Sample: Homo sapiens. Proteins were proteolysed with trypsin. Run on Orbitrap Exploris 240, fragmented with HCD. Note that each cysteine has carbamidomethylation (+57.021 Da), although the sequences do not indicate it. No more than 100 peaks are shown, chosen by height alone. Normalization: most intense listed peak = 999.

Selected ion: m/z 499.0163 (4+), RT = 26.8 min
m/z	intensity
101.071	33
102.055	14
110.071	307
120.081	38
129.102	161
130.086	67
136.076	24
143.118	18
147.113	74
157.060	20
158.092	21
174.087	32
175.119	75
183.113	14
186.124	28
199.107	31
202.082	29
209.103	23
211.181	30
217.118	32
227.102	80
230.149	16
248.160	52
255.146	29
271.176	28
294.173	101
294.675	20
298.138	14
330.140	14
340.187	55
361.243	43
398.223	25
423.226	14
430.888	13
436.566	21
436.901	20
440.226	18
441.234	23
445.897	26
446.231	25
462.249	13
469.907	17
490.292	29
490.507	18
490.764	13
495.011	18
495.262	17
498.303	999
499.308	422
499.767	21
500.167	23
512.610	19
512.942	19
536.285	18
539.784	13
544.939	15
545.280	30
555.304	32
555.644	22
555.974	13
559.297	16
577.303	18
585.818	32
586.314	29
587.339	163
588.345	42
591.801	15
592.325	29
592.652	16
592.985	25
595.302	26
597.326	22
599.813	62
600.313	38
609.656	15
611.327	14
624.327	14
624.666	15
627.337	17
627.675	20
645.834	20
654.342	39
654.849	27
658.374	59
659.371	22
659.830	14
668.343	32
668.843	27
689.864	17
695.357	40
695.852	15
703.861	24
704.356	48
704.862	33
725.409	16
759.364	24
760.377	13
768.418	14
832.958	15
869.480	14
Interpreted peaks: 101.07 = immonium Q, 102.06 = immonium E, 110.07 = immonium H, 129.10 = y1-H2O, 130.09 = y1-NH3, 147.11 = y1, 174.09 = a2, 199.11 = internal-PE-CO, 202.08 = b2, 209.10 = internal-AH, 227.10 = internal-PE, 230.15 = y2-H2O, 248.16 = y2, 294.17 = y5++, 294.68 = y5++ M+1, 298.14 = internal-APE, 330.14 = b3, 340.19 = internal-PEL, 361.24 = y3, 398.22 = y7++, 440.23 = b4-H2O, 441.23 = internal-PELT, 445.90 = b12+++, 446.23 = b12+++ M+1, 462.25 = y9++, 490.29 = y4, 498.30 = internal-IDRL, 499.31 = internal-IDRL M+1, 512.61 = y14+++, 512.94 = y14+++ M+1, 544.94 = b15+++, 555.30 = y15+++, 587.34 = y5, 588.35 = y5 M+1, 599.81 = b11++, 600.31 = b11++ M+1, 645.83 = y12-NH3++, 658.37 = y6, 659.37 = y6 M+1, 659.83 = b12-NH3++, 668.34 = b12++, 668.84 = b12++ M+1, 703.86 = b13++, 768.42 = y14++
Possible identities: {"NSQKIDRLDGAHAPELTK": "99%"}
PTMs: none; Error: -1.4 ppm; Bonds covered: 11 of 17; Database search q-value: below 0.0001; Protein match: Glutaredoxin-3 (GLRX3, O76003); Position in protein: 93-110; Taxon: Homo sapiens; Measured neutral mass: 1992.036 Da